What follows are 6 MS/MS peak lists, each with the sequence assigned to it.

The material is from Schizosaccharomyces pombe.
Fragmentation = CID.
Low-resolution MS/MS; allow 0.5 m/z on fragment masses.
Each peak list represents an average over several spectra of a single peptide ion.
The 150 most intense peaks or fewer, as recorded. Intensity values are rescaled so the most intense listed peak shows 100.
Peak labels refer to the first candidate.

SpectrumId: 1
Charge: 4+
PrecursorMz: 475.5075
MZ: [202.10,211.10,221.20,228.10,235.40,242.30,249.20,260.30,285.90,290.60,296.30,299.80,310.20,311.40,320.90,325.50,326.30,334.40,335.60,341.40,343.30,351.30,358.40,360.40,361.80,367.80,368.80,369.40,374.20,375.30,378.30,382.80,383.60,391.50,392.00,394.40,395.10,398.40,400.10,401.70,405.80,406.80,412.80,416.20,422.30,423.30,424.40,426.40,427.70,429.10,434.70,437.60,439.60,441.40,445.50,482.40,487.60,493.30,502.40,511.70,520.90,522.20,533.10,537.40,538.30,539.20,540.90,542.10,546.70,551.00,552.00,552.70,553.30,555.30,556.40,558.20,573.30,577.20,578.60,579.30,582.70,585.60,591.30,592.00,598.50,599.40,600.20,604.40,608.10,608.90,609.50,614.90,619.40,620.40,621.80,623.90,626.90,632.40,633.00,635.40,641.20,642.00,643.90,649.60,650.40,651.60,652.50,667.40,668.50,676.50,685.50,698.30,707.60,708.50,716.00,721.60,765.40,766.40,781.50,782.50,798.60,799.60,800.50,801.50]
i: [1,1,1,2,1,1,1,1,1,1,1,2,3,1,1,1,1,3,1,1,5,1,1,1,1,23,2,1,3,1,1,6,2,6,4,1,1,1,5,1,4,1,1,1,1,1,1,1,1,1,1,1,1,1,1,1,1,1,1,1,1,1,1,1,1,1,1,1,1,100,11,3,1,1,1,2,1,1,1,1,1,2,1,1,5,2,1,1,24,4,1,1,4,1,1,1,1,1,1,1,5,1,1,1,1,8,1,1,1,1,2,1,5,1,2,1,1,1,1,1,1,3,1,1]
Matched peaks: 619.40 y5, 551.00 y9^2+, 367.80 y9^3+, 608.10 y10^2+, 651.60 y11^2+, 716.00 y12^2+, 228.10 b2, 598.50 b5, 343.30 b6^2+, 799.60 b7, 641.20 b11^2+, 599.40 b5 iso1, 620.40 y5 iso1, 800.50 b7 iso1
Likeliest peptide: ARLQESNPERVPVFEK
P(correct): 99%
Order not fixed by the main ion series: A1-R2, L3-Q4, P8-V11, P12-K16

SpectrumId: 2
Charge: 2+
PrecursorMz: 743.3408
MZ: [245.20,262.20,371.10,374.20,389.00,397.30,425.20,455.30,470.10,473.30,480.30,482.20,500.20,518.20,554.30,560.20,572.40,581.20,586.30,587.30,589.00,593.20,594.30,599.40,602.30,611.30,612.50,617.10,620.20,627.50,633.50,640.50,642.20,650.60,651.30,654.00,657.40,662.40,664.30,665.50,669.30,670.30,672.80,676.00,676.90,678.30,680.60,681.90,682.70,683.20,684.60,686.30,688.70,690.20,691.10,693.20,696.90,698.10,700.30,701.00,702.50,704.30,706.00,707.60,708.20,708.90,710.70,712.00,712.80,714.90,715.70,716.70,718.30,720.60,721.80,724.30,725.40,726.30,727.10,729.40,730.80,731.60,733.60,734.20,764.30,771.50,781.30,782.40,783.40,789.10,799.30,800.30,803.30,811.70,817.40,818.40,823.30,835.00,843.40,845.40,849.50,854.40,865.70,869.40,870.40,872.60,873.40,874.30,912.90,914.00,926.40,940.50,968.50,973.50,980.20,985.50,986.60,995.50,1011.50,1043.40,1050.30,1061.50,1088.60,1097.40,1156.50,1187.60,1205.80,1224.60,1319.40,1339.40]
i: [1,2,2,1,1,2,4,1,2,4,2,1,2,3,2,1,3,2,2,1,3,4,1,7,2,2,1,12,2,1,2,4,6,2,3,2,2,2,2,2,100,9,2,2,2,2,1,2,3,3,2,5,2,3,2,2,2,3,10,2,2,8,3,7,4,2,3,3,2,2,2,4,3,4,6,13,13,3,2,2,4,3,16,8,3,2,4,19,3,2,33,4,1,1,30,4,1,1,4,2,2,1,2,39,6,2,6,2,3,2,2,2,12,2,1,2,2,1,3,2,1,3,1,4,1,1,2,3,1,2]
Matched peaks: 262.20 y2, 425.20 y3, 572.40 y4, 669.30 y5, 782.40 y6, 869.40 y7, 968.50 y8, 518.20 b5, 617.10 b6, 704.30 b7, 817.40 b8, 1061.50 b10, 1224.60 b11, 554.30 y4-H2O, 651.30 y5-H2O, 764.30 y6-H2O, 686.30 b7-H2O, 799.30 b8-H2O, 1043.40 b10-H2O, 670.30 y5 iso1, 783.40 y6 iso1, 800.30 b8-H2O iso1, 818.40 b8 iso1, 870.40 y7 iso1
Likeliest peptide: GSDEEVSIPFYDK
P(correct): 99%
Order not fixed by the main ion series: G1-E5, D12-K13

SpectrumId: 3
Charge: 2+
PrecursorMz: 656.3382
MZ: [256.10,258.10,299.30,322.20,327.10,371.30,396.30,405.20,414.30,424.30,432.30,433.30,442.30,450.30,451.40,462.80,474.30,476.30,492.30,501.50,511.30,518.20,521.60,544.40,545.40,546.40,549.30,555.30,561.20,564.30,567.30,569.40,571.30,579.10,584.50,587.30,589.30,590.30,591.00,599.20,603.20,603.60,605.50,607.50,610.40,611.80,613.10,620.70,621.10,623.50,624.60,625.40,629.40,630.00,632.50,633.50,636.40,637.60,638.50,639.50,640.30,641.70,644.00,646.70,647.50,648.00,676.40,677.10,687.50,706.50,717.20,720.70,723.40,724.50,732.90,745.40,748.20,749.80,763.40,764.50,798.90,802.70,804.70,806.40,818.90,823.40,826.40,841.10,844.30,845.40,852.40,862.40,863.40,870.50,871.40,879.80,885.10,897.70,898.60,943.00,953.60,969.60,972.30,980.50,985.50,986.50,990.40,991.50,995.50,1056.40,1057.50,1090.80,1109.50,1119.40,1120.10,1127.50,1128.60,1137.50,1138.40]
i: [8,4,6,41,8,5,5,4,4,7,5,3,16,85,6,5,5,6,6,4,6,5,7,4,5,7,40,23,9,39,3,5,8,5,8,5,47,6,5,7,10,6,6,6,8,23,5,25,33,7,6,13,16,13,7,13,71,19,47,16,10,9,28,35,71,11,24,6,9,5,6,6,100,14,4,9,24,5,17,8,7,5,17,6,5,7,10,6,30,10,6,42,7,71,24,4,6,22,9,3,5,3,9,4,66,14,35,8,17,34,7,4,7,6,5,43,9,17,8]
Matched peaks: 322.20 y2, 450.30 y3, 549.30 y4, 636.40 y5, 723.40 y6, 870.50 y7, 985.50 y8, 1056.40 y9, 1127.50 y10, 564.30 y10^2+, 621.10 y11^2+, 256.10 b3, 327.10 b4, 442.30 b5, 589.30 b6, 676.40 b7, 763.40 b8, 862.40 b9, 990.40 b10, 1137.50 b11, 852.40 y7-H2O, 424.30 b5-H2O, 571.30 b6-H2O, 745.40 b8-H2O, 299.30 a4, 414.30 a5, 647.50 prec-H2O^2+, 451.40 y3 iso1, 590.30 b6 iso1, 637.60 y5 iso1, 724.50 y6 iso1, 764.50 b8 iso1, 863.40 b9 iso1, 871.40 y7 iso1, 986.50 y8 iso1, 991.50 b10 iso1, 1057.50 y9 iso1, 1128.60 y10 iso1, 1138.40 b11 iso1
Likeliest peptide: AIAADFSSVQFR
P(correct): 99%
Order not fixed by the main ion series: none

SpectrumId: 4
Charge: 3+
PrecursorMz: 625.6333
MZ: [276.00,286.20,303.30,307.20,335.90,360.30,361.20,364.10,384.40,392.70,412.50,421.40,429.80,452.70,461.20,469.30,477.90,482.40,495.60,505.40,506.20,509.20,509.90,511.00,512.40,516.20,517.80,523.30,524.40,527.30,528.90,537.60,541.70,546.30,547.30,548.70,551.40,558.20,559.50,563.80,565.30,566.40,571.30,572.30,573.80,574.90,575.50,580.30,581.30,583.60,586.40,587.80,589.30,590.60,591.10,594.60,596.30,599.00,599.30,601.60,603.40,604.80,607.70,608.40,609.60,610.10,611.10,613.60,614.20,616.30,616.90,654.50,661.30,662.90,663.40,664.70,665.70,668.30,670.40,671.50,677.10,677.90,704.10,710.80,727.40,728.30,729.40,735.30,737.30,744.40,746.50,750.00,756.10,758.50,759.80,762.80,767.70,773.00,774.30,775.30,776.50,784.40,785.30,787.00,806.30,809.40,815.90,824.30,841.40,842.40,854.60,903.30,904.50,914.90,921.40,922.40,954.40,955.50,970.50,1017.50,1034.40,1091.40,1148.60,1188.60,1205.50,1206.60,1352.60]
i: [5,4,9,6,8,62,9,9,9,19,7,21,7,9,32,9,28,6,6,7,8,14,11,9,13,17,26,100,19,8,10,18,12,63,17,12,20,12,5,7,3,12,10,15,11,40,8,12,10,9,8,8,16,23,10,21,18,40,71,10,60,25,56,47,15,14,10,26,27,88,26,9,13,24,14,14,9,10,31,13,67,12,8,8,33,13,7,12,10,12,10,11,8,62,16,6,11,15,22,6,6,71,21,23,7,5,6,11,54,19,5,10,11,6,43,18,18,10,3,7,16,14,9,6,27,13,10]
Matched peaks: 303.30 y2, 360.30 y3, 523.30 y4, 670.40 y5, 727.40 y6, 784.40 y7, 841.40 y8, 421.40 y8^2+, 477.90 y9^2+, 551.40 y10^2+, 607.70 y11^2+, 746.50 y13^2+, 661.30 b6, 921.40 b8, 461.20 b8^2+, 517.80 b9^2+, 546.30 b10^2+, 1148.60 b11, 574.90 b11^2+, 1205.50 b12, 603.40 b12^2+, 1352.60 b13, 677.10 b13^2+, 758.50 b14^2+, 787.00 b15^2+, 286.20 y2-NH3, 506.20 y4-NH3, 1017.50 b9-NH3, 1188.60 b12-NH3, 361.20 y3 iso1, 524.40 y4 iso1, 671.50 y5 iso1, 728.30 y6 iso1, 785.30 y7 iso1, 842.40 y8 iso1, 922.40 b8 iso1, 1206.60 b12 iso1
Likeliest peptide: APNTYNLM(ox)LGGGFYGQR
P(correct): 99%
Order not fixed by the main ion series: A1-T4, Y5-N6, Q16-R17

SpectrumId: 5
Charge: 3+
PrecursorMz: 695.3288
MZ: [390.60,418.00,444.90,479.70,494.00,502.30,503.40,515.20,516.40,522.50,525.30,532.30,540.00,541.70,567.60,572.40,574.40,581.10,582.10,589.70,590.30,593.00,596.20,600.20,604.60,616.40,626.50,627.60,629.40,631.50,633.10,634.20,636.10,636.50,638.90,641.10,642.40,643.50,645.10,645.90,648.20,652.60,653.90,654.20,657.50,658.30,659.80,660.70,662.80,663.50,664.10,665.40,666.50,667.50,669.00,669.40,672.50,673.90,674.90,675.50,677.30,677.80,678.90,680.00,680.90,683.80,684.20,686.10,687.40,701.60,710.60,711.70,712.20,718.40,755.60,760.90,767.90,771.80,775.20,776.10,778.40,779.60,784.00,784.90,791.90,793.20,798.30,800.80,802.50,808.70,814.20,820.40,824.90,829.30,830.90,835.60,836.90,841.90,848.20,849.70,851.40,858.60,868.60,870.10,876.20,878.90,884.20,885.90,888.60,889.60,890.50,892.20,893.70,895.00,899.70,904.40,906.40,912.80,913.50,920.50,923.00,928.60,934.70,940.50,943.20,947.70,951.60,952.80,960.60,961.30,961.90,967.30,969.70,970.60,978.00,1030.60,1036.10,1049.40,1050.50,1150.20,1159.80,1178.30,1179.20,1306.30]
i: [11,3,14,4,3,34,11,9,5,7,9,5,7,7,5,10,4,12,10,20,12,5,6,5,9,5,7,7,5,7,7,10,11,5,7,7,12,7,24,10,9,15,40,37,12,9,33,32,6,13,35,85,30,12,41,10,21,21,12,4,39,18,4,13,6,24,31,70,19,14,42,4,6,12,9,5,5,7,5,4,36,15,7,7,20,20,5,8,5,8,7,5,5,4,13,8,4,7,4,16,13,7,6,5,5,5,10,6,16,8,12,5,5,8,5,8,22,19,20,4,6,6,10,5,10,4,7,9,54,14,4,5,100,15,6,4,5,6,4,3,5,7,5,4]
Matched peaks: 502.30 y4, 665.40 y5, 778.40 y6, 906.40 y7, 820.40 b7, 1049.40 b9, 525.30 b9^2+, 589.70 b10^2+, 653.90 b11^2+, 710.60 b12^2+, 791.90 b13^2+, 912.80 b15^2+, 969.70 b16^2+, 960.60 b16-H2O^2+, 503.40 y4 iso1, 666.50 y5 iso1, 779.60 y6 iso1, 1050.50 b9 iso1
Likeliest peptide: GSVHFEYNDEQLYNQIK
P(correct): 99%
Order not fixed by the main ion series: G1-Y7, N8-D9, N14-Q15

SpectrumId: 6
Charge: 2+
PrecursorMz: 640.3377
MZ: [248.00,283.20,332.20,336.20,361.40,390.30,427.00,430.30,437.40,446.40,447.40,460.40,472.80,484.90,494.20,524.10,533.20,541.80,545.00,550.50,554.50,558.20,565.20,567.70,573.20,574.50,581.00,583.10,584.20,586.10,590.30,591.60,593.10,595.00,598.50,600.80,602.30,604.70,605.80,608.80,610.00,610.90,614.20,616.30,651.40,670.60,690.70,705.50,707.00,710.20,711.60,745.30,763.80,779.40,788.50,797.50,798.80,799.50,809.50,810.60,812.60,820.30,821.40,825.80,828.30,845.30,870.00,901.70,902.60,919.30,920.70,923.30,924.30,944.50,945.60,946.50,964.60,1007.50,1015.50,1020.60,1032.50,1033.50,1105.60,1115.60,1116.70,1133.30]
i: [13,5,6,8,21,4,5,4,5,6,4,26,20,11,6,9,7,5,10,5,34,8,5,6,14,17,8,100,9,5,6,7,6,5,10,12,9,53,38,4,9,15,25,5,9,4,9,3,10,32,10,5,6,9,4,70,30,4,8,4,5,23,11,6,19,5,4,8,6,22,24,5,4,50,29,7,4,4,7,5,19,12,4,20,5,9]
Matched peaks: 248.00 y2, 361.40 y3, 460.40 y4, 573.20 y5, 710.20 y6, 797.50 y7, 944.50 y8, 472.80 y8^2+, 554.50 y9^2+, 583.10 y10^2+, 336.20 b3, 820.30 b7, 919.30 b8, 1032.50 b9, 779.40 y7-H2O, 1115.60 b10-H2O, 821.40 b7 iso1, 945.60 y8 iso1, 1033.50 b9 iso1, 1116.70 b10-H2O iso1
Likeliest peptide: DGYFSHLVITK
P(correct): 99%
Order not fixed by the main ion series: T10-K11